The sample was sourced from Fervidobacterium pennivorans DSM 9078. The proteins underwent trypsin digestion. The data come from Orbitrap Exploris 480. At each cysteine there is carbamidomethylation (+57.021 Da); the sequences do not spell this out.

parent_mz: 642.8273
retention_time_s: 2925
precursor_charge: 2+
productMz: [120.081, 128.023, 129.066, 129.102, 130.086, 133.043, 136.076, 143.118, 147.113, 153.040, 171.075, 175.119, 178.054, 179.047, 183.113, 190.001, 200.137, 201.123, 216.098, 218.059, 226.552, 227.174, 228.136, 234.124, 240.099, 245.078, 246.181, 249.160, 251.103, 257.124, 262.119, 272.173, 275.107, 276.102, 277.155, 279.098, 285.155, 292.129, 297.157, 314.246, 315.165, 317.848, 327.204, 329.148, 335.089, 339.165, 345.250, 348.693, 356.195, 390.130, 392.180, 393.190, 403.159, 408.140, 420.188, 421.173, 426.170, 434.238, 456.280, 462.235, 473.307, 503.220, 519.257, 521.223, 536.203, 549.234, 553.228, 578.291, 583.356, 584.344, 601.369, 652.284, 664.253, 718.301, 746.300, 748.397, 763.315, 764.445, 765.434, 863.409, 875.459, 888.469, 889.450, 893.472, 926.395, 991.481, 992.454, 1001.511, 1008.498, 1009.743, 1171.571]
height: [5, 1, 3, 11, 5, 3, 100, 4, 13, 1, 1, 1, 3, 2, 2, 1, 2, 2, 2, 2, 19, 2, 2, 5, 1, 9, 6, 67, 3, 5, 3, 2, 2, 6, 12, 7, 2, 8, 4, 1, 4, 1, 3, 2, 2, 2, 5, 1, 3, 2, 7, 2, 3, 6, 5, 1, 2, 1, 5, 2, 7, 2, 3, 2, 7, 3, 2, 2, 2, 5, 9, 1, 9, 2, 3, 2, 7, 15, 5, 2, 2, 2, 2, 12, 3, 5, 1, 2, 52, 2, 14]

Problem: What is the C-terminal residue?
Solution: K (lysine).

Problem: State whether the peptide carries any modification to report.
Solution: No modification to report.

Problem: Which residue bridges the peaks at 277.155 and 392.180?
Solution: The spacing of 115.025 matches aspartate (D), whose residue mass is 115.027.

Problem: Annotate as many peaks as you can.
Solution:
mz,ion
129.102,y(1)-H2O+
130.086,y(1)-NH3+
136.076,imm. Y
147.113,y(1)+
228.136,internal QV
245.078,internal DE
246.181,y(2)+
249.160,a(2)+
251.103,internal YD-CO
257.124,internal QQ
277.155,b(2)+
279.098,internal YD
292.129,internal YQ
327.204,internal QVV
345.250,y(3)+
356.195,internal QQV
390.130,internal YDE-H2O
392.180,b(3)+
403.159,internal EYQ-H2O
408.140,internal YDE
420.188,internal YQQ
421.173,internal EYQ
456.280,y(4)-NH3+
473.307,y(4)+
503.220,b(4)-H2O+
519.257,internal YQQV
521.223,b(4)+
536.203,internal DEYQ
549.234,internal EYQQ
584.344,y(5)-NH3+
601.369,y(5)+
875.459,y(7)-H2O+
893.472,y(7)+
991.481,y(8)-NH3+
1008.498,y(8)+
1171.571,y(9)+

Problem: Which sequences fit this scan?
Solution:
- LYDEYQQVVK (99%)

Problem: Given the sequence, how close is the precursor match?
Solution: The error is +0.2 ppm relative to the theoretical m/z of 642.8272.